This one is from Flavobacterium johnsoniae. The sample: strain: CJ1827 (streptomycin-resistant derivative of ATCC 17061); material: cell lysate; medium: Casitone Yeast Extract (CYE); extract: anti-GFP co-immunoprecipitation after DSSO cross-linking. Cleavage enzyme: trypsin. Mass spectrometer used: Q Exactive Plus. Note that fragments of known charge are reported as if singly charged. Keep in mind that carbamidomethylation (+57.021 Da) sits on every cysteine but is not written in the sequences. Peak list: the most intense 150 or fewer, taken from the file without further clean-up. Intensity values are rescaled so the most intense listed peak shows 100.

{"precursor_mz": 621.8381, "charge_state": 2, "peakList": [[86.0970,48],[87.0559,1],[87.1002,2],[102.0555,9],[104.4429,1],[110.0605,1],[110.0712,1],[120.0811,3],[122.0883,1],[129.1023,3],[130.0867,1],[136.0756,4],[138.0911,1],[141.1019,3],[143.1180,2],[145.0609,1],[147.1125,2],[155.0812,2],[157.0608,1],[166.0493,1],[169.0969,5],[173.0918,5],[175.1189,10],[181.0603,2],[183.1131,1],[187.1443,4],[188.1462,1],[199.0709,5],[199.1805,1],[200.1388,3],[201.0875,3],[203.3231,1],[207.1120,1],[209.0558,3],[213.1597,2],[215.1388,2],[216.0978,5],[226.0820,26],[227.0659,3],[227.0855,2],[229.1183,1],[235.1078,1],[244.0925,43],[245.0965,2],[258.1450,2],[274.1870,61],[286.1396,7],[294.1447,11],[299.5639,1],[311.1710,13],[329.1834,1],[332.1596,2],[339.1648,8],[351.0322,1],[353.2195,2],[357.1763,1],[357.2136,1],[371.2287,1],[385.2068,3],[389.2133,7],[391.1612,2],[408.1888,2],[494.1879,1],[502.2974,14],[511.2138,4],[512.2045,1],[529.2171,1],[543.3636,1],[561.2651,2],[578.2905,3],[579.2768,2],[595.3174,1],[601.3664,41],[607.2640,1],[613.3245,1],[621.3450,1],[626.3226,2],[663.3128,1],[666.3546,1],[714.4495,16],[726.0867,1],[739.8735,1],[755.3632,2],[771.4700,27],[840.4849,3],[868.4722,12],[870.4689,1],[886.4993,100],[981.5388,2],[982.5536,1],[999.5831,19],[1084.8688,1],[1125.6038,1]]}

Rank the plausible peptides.
ENIN[Deamidated]GIVLDVR 0.99

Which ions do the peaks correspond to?
m/z 886.50: y8+
m/z 274.19: y2+
m/z 86.10: Imm-L/I
m/z 244.09: b2+
m/z 601.37: y5+
m/z 771.47: y7+
m/z 226.08: b2-H2O+
m/z 999.58: y9+
m/z 714.45: y6+
m/z 502.30: y4+
m/z 175.12: y1+
m/z 102.06: a1+
m/z 339.16: b3-H2O+
m/z 389.21: y3+
m/z 286.14: int IN[Deamidated]G
m/z 216.10: a2+
m/z 511.21: b5-H2O+
m/z 227.07: b2-NH3+
m/z 385.21: int N[Deamidated]GIV
m/z 213.16: int IV
m/z 87.10: Imm-L/I iso1
m/z 227.09: b2-H2O+ iso1
m/z 245.10: b2+ iso1
m/z 613.32: parent-NH3++
m/z 357.18: b3+
m/z 229.12: int IN[Deamidated]
m/z 87.06: Imm-N
m/z 329.18: a3+

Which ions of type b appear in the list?
b2 and b3.

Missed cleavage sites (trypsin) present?
None.